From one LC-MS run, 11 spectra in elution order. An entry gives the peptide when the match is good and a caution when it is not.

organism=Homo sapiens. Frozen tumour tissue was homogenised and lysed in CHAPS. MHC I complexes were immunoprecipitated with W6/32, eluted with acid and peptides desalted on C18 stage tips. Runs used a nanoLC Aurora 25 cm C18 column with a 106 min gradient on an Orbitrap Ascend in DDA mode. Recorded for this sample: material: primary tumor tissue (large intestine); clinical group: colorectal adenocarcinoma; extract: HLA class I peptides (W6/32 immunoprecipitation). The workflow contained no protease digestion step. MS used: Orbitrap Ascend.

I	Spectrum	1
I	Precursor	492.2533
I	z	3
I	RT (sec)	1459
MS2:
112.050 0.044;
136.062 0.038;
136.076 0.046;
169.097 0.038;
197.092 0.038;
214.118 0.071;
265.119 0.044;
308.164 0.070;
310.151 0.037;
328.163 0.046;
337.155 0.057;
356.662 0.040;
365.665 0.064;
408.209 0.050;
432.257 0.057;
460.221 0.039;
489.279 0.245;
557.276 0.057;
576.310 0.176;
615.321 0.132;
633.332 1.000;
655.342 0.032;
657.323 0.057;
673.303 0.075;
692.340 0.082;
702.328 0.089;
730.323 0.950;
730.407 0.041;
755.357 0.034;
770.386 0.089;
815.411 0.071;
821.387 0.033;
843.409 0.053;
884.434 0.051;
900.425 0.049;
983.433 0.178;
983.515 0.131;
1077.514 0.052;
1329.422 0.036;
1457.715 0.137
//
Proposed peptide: unidentified

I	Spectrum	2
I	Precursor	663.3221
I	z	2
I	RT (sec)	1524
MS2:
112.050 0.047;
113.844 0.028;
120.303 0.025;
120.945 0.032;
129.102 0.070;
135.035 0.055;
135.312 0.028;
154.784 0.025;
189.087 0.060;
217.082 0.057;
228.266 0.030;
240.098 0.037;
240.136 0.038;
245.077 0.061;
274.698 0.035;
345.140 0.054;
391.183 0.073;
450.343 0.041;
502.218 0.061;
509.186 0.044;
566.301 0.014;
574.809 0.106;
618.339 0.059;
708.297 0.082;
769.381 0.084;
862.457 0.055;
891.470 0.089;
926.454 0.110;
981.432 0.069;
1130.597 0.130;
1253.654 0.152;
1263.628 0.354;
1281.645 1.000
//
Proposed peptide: no reliable match

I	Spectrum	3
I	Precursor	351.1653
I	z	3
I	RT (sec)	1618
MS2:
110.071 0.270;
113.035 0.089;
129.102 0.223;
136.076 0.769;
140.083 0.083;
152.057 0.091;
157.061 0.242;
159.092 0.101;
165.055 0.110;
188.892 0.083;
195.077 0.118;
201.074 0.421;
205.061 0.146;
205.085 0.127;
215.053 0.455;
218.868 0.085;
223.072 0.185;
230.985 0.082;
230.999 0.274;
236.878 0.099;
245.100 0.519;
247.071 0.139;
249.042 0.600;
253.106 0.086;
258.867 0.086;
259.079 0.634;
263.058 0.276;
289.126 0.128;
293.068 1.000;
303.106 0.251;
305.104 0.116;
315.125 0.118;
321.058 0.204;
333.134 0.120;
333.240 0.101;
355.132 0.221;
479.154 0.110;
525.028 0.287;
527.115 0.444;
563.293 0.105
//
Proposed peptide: unassigned

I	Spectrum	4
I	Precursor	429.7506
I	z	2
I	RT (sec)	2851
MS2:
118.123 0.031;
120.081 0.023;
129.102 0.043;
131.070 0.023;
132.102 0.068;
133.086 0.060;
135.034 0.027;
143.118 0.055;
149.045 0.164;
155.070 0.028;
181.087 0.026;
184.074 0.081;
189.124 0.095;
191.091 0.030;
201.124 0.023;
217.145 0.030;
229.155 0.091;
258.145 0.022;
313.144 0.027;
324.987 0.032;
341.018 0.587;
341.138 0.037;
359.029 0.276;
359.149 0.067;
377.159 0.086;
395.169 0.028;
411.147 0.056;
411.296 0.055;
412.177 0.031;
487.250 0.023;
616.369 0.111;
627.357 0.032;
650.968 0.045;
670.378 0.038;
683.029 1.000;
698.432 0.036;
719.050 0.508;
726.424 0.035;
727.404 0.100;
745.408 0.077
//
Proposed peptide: LEKEVAGL
Assignment confidence: possible, 40%
Alternative assignments: IEQVSLGL - unlikely, 15%; LENSLLGL - unlikely, 5%; anything else - possible, 40%
More than one sequence is compatible with the scan.
Explained peaks (best match):
132.10,y1
189.12,y2
616.37,y6
670.38,b6
727.40,b7
745.41,y7

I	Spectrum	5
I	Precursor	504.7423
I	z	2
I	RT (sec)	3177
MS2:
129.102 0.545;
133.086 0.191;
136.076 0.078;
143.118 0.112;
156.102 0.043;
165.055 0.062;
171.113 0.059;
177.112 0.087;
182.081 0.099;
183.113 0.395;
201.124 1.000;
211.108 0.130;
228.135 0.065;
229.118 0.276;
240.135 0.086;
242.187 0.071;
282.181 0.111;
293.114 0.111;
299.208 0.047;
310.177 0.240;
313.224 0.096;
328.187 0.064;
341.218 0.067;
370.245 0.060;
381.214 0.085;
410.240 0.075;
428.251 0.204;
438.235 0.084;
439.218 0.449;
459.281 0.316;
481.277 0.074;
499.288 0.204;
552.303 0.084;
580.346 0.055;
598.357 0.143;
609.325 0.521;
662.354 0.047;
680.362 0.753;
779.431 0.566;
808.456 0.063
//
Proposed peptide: none found
Seems to contain ions of: EVVAGIKEY, 2+, precursor 504.27. Ions: y1 182.08, b2 229.12, b3 328.19, y3 439.22, y4 552.30, y5 609.33, y6 680.36, y7 779.43

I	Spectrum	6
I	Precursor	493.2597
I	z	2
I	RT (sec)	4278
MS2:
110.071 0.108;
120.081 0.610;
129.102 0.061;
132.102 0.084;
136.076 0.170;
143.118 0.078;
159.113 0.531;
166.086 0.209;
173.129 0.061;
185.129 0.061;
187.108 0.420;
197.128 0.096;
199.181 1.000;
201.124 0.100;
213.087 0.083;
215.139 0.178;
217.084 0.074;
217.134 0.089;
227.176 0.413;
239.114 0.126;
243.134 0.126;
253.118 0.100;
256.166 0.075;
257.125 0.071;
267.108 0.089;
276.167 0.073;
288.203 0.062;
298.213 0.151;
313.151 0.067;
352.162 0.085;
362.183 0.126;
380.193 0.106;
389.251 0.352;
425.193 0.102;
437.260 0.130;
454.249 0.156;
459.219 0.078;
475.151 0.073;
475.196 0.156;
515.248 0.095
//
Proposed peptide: not identified

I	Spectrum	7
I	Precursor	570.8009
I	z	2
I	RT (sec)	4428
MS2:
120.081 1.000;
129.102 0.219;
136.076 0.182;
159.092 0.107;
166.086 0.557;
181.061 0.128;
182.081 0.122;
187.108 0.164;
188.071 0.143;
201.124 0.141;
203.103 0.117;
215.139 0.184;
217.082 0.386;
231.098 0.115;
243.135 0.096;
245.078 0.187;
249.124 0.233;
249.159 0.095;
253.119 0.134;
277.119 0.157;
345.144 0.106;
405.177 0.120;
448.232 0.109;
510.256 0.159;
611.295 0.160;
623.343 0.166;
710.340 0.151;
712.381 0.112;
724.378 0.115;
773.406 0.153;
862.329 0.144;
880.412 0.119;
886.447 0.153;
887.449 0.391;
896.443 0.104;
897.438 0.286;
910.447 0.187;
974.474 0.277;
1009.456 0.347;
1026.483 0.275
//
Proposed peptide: FEQILKAEY
Assignment confidence: probable, 90%
PTMs: none
Explained intensity: 26%
Explained peaks:
120.08,imm F
136.08,imm Y
182.08,y1
249.12,a2
277.12,b2
405.18,b3
510.26,y4
623.34,y5

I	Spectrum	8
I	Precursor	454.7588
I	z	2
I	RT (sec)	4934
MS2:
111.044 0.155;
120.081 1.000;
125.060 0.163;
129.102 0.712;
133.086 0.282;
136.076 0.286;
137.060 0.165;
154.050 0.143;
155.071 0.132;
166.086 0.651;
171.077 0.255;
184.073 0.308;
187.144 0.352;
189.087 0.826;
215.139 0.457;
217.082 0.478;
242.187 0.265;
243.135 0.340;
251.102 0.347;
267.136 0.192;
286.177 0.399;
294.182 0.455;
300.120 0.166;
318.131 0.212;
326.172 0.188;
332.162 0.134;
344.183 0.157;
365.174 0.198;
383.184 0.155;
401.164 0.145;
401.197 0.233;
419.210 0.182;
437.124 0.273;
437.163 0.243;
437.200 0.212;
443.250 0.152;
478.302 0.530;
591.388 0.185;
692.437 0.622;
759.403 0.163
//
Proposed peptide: SETALLKF
Assignment confidence: likely, 75%
Alternative assignments: anything else - unlikely, 25%
Explained peaks:
120.08,imm F
166.09,y1
189.09,a2
217.08,b2
286.18,int(TAL)
294.18,y2
300.12,b3-H2O
318.13,b3
591.39,y5
692.44,y6

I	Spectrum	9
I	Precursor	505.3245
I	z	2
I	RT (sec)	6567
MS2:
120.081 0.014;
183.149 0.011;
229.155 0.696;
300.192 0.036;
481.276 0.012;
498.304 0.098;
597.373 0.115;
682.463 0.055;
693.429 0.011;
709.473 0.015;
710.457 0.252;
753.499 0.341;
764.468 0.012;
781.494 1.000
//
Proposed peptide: VELRVLALP
Assignment confidence: probable, 90%
PTMs: none
Explained intensity: 99%
Explained peaks:
229.16,y2
300.19,y3
481.28,b4-NH3
498.30,b4
597.37,b5
682.46,a6
693.43,b6-NH3
710.46,b6
753.50,a7
764.47,b7-NH3
781.49,b7

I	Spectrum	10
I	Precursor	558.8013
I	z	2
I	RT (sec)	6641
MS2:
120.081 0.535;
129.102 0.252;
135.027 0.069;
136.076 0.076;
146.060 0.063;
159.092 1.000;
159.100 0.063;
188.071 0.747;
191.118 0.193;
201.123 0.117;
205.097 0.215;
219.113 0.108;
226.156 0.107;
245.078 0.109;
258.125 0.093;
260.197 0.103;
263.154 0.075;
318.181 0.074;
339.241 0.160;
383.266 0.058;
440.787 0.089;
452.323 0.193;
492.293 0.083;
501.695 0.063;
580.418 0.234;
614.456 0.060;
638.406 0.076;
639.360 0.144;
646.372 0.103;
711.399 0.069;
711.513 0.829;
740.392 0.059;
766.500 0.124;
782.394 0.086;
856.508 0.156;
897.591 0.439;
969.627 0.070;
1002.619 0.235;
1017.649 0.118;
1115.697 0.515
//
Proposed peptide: unidentified

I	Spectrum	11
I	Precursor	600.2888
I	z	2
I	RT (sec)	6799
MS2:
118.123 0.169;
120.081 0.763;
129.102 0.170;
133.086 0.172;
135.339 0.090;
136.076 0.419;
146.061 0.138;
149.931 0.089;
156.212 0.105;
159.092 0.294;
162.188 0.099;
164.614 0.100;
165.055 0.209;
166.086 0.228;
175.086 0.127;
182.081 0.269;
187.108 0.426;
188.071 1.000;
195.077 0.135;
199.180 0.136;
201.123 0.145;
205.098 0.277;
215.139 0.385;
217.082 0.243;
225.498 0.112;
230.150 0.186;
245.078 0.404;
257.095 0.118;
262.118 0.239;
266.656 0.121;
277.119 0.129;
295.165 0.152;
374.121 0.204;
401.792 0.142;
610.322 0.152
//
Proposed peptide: none found